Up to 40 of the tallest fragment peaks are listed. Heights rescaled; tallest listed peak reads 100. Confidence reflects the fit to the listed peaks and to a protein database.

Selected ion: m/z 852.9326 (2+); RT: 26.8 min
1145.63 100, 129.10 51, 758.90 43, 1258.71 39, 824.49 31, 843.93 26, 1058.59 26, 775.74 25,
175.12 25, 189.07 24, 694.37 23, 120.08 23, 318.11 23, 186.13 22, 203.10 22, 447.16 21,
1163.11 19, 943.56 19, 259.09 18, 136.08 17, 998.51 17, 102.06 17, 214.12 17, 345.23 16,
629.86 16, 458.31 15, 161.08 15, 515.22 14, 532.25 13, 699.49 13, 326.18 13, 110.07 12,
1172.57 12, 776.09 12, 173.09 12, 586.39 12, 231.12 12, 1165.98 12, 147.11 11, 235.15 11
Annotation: 175.12 y1 +R | 345.23 y3 +VA | 458.31 y4 +I | 699.49 y6 +KL | 943.56 y8 +ED | 1058.59 y9 +D | 1145.63 y10 +S | 1258.71 y11 +L | 629.86 y11²⁺ | 694.37 y12²⁺ +E | 758.90 y13²⁺ +E | 189.07 b2 +GM | 318.11 b3 +E | 447.16 b4 +E | 161.08 a2 | 843.93 prec-H2O²⁺ | 259.09 int. EE | 102.06 E immonium
ID: GMEELSDEDKLIVAR (firm, 99%)
Mods: none
Elemental formula: C71H121N19O27S
Theoretical neutral mass: 1703.8400 Da
Mass error: +6.2 ppm
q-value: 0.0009
Measured neutral mass: 1703.851 Da
Specificity: one end was not made by the enzyme
Order not fixed by the main ion series: G1-M2, E8-D9, K10-L11, V13-A14

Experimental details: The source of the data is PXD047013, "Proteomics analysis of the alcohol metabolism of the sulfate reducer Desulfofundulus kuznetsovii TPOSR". Source organism: Desulfofundulus sp. TPOSR. Protease: trypsin. Instrument: Orbitrap Exploris 480, HCD.